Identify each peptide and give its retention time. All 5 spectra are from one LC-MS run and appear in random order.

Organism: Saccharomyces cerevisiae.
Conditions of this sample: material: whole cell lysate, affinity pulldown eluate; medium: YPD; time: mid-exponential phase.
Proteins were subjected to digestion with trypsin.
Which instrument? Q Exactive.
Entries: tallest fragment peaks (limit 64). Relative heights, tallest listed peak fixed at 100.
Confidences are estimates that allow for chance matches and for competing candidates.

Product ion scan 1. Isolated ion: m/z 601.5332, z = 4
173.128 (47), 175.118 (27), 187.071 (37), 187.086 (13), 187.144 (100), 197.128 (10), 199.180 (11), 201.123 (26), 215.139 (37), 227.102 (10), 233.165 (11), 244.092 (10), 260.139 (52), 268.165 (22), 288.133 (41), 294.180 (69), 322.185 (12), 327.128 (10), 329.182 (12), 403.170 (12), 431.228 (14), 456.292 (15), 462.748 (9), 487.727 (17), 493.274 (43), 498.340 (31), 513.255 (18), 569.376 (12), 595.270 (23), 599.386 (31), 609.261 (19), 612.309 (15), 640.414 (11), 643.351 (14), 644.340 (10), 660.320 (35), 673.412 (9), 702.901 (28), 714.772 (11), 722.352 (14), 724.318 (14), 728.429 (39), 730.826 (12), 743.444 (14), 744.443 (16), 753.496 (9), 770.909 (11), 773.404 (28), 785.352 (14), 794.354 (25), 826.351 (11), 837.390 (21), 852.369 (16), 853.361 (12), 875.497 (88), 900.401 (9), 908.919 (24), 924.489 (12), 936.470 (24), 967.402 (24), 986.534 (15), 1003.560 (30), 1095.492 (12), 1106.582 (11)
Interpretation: DAITWLNEHDIKNEEGEDFK
Confidence: secure
What each peak is: y2 (294.180) | b2 (187.071) | y8 (967.402) | y15^2 (908.919) | y5 (595.270) | y14^2 (852.369) | y6 (724.318) | y7 (853.361) | y12^2 (730.826) | y9 (1095.492) | y15-NH3^2 (900.401)
Retention time: 118.2 min

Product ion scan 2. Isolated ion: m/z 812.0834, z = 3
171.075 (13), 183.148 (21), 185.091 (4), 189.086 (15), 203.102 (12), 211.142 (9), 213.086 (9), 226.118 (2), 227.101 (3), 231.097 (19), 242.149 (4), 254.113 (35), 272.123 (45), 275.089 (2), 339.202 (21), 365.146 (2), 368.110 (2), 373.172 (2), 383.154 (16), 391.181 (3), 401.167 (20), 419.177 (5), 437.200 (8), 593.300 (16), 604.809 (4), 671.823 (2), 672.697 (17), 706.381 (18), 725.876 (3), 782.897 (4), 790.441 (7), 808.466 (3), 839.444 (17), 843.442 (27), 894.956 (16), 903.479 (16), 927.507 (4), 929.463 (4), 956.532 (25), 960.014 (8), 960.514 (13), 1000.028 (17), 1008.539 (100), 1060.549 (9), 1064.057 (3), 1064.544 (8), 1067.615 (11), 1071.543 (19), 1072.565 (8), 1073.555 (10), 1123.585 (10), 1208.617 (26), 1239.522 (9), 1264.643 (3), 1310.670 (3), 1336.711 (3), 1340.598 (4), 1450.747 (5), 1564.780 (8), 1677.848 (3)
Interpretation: STTEPIQLNNKHDLHLRPGTY
Confidence: secure
What each peak is: y17^2 (1008.539) | b3-H2O (272.123) | y7 (843.442) | y10 (1208.617) | y8 (956.532) | int PI-CO (183.148) | int PIQ (339.202) | b4-H2O (401.167) | y9 (1071.543) | int TE (231.097) | y6 (706.381) | y14^2 (839.444) | y17-NH3^2 (1000.028) | y15-NH3^2 (894.956) | y5 (593.300) | y15^2 (903.479) | b2 (189.086) | b2-H2O (171.075) | y16^2 13C (960.514) | int TT (203.102) | y19^2 (1123.585) | int PI (211.142) | int TE-H2O (213.086) | y18-NH3^2 (1064.544) | y13 (1564.780) | y16^2 (960.014) | y4 (437.200) | b4 (419.177) | y12 (1450.747) | y13^2 (782.897) | int IQ (242.149) | int TT-H2O (185.091) | y10^2 (604.809) | int EP (227.101) | y18-H2O^2 (1064.057) | y14 (1677.848) | y11 (1336.711) | y12^2 (725.876) | a4 (391.181)
Retention time: 84.4 min

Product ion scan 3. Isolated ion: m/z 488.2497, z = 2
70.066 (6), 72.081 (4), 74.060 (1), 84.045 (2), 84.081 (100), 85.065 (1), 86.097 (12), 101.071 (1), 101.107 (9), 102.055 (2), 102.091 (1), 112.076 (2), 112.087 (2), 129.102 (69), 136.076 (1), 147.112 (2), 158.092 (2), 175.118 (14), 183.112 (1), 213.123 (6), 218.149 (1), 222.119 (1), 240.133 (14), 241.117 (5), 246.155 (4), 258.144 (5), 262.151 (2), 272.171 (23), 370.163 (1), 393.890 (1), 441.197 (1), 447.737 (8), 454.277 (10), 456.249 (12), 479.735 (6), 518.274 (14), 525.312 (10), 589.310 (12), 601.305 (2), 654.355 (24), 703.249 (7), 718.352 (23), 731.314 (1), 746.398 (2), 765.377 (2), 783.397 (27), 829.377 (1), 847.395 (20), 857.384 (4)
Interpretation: KEEAPM[+15.9949]VR
Confidence: secure
What each peak is: imm. K-NH3 (84.081) | y7-CH4SO (783.397) | y6-CH4SO (654.355) | y6 (718.352) | y7 (847.395) | y4 (518.274) | b2-H2O (240.133) | y1 (175.118) | parent-CH4SO^2 (456.249) | y5 (589.310) | y4-CH4SO (454.277) | y5-CH4SO (525.312) | a1 (101.107) | imm. P (70.066) | parent-NH3^2 (479.735) | b2 (258.144) | b2-NH3 (241.117) | imm. V (72.081) | imm. E (102.055) | y1-NH3 (158.092) | imm. R-NH3 (112.087) | imm. E-H2O (84.045) | b4-NH3 (441.197) | y7-H2O (829.377) | b3-NH3 (370.163)
Retention time: 28.7 min

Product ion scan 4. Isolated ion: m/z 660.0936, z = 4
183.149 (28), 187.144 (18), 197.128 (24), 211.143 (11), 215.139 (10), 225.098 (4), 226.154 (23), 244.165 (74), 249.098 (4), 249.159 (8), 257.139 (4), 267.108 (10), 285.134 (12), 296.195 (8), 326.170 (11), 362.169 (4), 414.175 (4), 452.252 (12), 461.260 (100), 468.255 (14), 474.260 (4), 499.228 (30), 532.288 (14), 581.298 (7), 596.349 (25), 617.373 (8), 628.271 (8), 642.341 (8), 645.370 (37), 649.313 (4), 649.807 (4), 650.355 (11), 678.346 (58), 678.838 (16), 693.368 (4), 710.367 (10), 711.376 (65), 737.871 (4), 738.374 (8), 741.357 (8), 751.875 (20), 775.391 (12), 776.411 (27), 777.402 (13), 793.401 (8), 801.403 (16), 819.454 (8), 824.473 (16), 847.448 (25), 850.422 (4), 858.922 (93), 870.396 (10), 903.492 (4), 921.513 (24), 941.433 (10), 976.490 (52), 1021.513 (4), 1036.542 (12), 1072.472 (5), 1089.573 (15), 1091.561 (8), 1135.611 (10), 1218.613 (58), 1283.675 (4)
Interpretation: VREFLMAEIEHFVDPLDKSHPK
Confidence: secure
What each peak is: y8^2 (461.260) | b14^2 (858.922) | y2 (244.165) | y6 (711.376) | b11^2 (678.346) | b10 (1218.613) | b8 (976.490) | b5 (645.370) | int HFVD (499.228) | int PL-CO (183.149) | b6 (776.411) | y5 (596.349) | b7 (847.448) | y8 (921.513) | y2-H2O (226.154) | b12^2 (751.875) | b13^2 (801.403) | b9 (1089.573) | b4 (532.288) | y4 (468.255) | int HF (285.134) | y8-H2O^2 (452.252) | y9 (1036.542) | int PL (211.143) | int DPL (326.170) | y12^2 (710.367) | int EH (267.108) | y10 (1135.611) | a5 (617.373) | a7 (819.454) | b17^2 (1021.513) | int EH-H2O (249.098) | int FVD (362.169) | int HF-CO (257.139) | int EHF (414.175) | int SH (225.098) | y6-H2O (693.368)
Retention time: 154.4 min

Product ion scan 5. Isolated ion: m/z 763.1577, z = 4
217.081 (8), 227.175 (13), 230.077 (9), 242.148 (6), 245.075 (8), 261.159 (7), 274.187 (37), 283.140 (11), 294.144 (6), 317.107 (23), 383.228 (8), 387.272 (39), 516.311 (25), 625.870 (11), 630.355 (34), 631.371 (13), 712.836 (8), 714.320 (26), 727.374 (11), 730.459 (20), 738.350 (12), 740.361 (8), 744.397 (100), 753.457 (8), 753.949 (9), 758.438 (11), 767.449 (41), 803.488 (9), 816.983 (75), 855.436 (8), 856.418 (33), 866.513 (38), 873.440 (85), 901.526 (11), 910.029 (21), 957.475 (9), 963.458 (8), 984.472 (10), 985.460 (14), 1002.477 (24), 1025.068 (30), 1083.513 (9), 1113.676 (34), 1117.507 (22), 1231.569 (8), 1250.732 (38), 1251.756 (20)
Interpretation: KKVFQVGNIVHPSVVVSNDEENNELVR
Confidence: secure
What each peak is: y6 (744.397) | y7 (873.440) | b15^2 (816.983) | b14^2 (767.449) | y3 (387.272) | b16^2 (866.513) | b11 (1250.732) | y2 (274.187) | b10 (1113.676) | y5 (630.355) | y7-NH3 (856.418) | y4 (516.311) | y8 (1002.477) | int SND (317.107) | y9 (1117.507) | b17^2 (910.029) | b6 (730.459) | y8-NH3 (985.460) | b11^2 (625.870) | b14-H2O^2 (758.438) | y6-NH3 (727.374) | b8 (901.526) | y8-H2O (984.472) | int ND (230.077) | int DE (245.075) | int PSVV (383.228) | int DE-CO (217.081) | y7-H2O (855.436)
Retention time: 106.0 min